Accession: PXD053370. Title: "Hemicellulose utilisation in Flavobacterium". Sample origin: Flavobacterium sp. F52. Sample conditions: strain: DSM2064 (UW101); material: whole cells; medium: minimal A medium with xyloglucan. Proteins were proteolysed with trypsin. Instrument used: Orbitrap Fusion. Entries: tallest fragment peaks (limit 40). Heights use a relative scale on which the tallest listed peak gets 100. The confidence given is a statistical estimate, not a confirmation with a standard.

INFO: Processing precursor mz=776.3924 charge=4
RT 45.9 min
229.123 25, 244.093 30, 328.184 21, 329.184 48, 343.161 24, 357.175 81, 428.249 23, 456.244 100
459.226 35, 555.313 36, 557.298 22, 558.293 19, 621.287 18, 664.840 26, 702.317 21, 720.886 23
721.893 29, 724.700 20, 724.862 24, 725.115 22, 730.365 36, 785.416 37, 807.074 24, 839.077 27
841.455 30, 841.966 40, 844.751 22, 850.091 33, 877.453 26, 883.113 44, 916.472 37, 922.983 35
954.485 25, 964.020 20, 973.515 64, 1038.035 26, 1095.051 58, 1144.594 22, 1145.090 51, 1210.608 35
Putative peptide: GADLVVEMVNETYLQIVDKTEEQTLHK
P(correct): 0.99
Elemental formula: C135H220N34O47S
Explained intensity: 67%
Cleavages seen: 13 of 26
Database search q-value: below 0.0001
Order not fixed by the main ion series: G1-D3, L14-Q15, I16-D18, K19-K27
Assignments:
b(5) 456.244
b(4) 357.175
y(16)++ 973.515
y(18)++ 1095.051
y(19)++ iso1 1145.090
a(4) 329.184
y(22)+++ 883.113
y(18)+++ 730.365
b(6) 555.313
internal VVEM 459.226
y(15)++ 922.983
y(10)-H2O 1210.608
y(21)+++ 850.091
y(14)++ 841.455
b(3) 244.093
y(17)++ 1038.035
internal VNE 343.161
y(20)+++ 807.074
y(12)++ 720.886
a(5) 428.249
y(19)++ 1144.594
y(9)++ 557.298
internal DLV 328.184